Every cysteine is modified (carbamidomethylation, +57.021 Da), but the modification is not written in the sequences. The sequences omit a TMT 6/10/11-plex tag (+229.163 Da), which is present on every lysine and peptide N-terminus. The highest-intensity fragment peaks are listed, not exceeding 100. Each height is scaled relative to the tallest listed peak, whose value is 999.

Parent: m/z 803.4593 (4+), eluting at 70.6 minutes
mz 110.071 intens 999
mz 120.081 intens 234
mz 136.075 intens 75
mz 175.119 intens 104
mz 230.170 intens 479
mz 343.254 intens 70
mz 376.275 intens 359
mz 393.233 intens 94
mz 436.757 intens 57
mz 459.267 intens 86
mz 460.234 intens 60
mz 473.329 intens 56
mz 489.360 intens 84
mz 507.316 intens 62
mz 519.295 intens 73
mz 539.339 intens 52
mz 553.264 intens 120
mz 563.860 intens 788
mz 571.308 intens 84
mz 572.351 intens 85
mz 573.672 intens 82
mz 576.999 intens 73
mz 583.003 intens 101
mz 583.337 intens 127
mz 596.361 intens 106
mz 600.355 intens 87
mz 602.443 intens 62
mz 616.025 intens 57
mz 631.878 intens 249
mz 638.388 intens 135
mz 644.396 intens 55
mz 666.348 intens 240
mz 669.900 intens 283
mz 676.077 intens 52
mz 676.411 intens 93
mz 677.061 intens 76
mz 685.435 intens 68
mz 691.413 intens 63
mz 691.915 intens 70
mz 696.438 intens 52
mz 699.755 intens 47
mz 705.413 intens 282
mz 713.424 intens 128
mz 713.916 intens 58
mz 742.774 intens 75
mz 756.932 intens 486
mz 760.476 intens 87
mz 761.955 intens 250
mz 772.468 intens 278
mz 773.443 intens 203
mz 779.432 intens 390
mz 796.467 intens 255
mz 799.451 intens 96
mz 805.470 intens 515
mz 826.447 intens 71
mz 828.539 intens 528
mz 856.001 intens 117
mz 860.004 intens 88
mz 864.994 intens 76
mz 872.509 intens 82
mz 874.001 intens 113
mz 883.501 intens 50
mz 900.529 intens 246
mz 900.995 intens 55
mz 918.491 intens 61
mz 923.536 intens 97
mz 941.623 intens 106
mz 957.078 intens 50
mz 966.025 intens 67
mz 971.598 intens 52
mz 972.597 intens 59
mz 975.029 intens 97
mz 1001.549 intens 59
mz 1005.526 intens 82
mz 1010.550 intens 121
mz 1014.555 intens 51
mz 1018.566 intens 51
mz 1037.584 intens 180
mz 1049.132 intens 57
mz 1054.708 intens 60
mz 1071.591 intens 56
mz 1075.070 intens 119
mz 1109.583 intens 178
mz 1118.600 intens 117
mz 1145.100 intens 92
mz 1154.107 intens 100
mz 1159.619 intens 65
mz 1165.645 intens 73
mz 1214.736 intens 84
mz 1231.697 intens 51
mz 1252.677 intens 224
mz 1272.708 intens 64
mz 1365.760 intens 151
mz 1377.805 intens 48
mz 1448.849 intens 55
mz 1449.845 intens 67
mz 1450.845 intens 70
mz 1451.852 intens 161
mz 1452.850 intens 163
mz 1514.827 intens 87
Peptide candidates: {"ITKFENAFLSHVISQHQSLLGNIR": 0.99}
Calculated monoisotopic mass: 3209.8079 Da
Precursor error: +0.1 ppm
Explained intensity: 42%
Bond coverage: 18 of 23
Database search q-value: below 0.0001
Protein: ATP synthase F(1) complex subunit alpha, mitochondrial (Atp5f1a, Q03265)
Location: 504-527
Organism: Mus musculus
Peak assignments: 110.071 -> immonium H; 120.081 -> immonium F; 175.119 -> y1; 230.170 -> intact tag; 343.254 -> b1; 459.267 -> y4; 519.295 -> y9++; 539.339 -> b5++; 572.351 -> y5; 583.003 -> b11+++; 583.337 -> b11+++ 13C; 596.361 -> b6++; 616.025 -> b12+++; 631.878 -> b7++; 685.435 -> y6; 705.413 -> b8++; 761.955 -> b9++; 772.468 -> y7; 796.467 -> b10-H2O++; 805.470 -> b10++; 864.994 -> b11-H2O++; 874.001 -> b11++; 883.501 -> y8-NH3; 900.529 -> y8; 923.536 -> b12++; 966.025 -> y17-H2O++; 1001.549 -> y18-H2O++; 1010.550 -> y18++; 1037.584 -> y9; 1165.645 -> y10; 1252.677 -> y11; 1365.760 -> y12
Another precursor seems to contribute: YCLLPEILK (2+, m/z 803.98): 376.275 -> y1; 489.360 -> y2; 553.264 -> b2; 602.443 -> y3; 666.348 -> b3; 779.432 -> b4; 828.539 -> y5; 941.623 -> y6; 1005.526 -> b6; 1054.708 -> y7; 1214.736 -> y8; 1231.697 -> b8

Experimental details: Species: Mus musculus. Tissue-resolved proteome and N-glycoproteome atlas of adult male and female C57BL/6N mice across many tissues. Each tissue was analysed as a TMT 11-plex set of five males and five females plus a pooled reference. Sample details: strain: C57BL/6N; sex: male and female mixed in TMT set. Cleaved with trypsin. Note that the data were acquired on Orbitrap Exploris 240 with HCD fragmentation.